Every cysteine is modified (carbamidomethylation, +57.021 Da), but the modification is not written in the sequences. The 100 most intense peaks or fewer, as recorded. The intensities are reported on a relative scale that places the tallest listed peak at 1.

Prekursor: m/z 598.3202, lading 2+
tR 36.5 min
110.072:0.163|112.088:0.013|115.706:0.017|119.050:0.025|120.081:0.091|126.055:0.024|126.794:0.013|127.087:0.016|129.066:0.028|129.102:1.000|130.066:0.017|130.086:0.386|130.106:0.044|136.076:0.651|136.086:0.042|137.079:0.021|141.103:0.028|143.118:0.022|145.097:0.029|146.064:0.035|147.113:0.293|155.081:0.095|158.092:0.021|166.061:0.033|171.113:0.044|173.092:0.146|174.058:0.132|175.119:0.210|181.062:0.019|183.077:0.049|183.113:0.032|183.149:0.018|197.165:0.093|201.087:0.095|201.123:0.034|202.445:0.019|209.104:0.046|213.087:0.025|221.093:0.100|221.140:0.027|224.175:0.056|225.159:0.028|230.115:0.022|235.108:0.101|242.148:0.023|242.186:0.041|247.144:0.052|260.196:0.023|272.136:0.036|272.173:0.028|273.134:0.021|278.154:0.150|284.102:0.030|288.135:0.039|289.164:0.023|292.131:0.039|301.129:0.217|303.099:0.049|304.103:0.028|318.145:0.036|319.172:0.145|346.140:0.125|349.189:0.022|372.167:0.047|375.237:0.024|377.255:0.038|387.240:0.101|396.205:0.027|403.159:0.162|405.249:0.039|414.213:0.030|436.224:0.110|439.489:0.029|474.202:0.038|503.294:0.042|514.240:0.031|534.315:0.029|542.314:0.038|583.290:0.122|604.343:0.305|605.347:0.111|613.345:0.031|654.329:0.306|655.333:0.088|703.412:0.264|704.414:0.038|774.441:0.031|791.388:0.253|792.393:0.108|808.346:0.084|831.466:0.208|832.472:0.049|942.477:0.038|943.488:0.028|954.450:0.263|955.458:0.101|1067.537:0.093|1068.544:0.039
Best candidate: KLYHAFSAMK (confidence 99%)
Mods: none | Calculated mass: 1194.6219 Da | Precursor mass error: +3.3 ppm | Matched intensity: 58% | Cleavages seen: 9 of 9 | Source protein: Plasma protease C1 inhibitor (SERPING1, P05155) | Species: Homo sapiens | Stretches of unproven order: none
Explained peaks:
  129.102 y1-H2O
  136.076 Y immonium
  130.086 y1-NH3
  654.329 y6
  147.113 y1
  954.450 y8
  791.388 y7
  301.129 internal-YH
  110.072 H immonium
  278.154 y2
  583.290 y5
  436.224 y4
  792.393 y7 isotope
  955.458 y8 isotope
  387.240 b3-H2O
  235.108 internal-FS
  1067.537 y9
  120.081 F immonium
  655.333 y6 isotope
  224.175 b2-H2O
  372.167 internal-YHA
  209.104 internal-HA
  130.106 y1-H2O isotope
  242.186 b2
  405.249 b3
  1068.544 y9 isotope
  377.255 a3
  542.314 b4
  613.345 b5
  414.213 internal-LYH
  225.159 b2-NH3
  349.189 y3
  273.134 internal-YH-CO
  137.079 Y immonium isotope

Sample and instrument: Sample origin: Homo sapiens. MS2 fragmentation method: HCD.